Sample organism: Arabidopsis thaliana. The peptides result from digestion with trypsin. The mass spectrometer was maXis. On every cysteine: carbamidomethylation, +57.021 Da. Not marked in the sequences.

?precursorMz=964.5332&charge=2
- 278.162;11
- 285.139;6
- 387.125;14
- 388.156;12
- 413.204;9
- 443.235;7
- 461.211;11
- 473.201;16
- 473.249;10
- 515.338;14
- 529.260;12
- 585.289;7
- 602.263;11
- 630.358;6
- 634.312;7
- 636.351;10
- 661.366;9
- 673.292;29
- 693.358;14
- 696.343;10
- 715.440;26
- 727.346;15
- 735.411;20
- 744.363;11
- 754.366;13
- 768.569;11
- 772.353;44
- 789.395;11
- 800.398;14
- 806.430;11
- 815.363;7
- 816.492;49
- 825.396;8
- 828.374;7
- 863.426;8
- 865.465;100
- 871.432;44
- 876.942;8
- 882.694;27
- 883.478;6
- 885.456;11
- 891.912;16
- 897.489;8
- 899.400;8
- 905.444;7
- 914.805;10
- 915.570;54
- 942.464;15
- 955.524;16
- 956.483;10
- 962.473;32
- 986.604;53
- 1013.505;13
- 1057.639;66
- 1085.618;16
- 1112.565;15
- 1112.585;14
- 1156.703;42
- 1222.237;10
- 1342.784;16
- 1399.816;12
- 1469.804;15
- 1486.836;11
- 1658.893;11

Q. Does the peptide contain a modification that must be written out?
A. Yes. Modification(s): deamidation on N4.

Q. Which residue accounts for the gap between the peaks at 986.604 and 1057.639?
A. Measured gap 71.035 versus residue mass 71.037: a match to alanine (A).

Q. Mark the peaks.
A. 515.34: y4, 715.44: y6, 816.49: y7, 915.57: y8, 986.60: y9, 1057.64: y10, 1156.70: y11, 1342.78: y12, 1399.82: y13, 1486.84: y14, 1658.89: y16, 865.47: y17²⁺, 529.26: b6, 772.35: b8, 871.43: b9, 942.46: b10, 1013.51: b11, 1112.57: b12, 1469.80: y14-NH3, 735.41: y14-NH3²⁺, 754.37: b8-H2O, 744.36: a8, 955.52: prec-H2O²⁺

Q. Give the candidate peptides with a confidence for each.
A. VVAN(deam)GSGWVAAVTSLNLLR
Estimated probability: 95%

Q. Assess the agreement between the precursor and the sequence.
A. The m/z calculates to 964.5336, so the error is -0.4 ppm.

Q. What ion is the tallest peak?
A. The signal at m/z 865.465 corresponds to y17²⁺, namely the last 17 residues (ANGSGWVAAVTSLNLLR), charge 2+.

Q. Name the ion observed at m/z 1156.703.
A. The signal at m/z 1156.703 is annotated y11: the last 11 residues (VAAVTSLNLLR), charge 1+.

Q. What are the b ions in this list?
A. b6, b8, b9, b10, b11 and b12.